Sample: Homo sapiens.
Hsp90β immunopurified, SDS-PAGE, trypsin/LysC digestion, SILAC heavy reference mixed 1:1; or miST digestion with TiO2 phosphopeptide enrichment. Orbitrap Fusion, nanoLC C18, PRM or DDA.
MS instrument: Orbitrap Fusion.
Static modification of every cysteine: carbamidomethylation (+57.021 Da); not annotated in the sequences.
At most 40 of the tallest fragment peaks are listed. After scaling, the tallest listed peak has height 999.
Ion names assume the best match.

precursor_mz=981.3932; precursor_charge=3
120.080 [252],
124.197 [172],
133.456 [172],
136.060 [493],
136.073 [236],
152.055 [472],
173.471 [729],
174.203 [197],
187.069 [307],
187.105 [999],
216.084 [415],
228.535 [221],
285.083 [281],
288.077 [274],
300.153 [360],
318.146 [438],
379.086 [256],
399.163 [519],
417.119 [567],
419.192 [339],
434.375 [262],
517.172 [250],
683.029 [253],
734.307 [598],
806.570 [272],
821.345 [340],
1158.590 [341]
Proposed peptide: none found
Precursor neutral mass: 2941.158 Da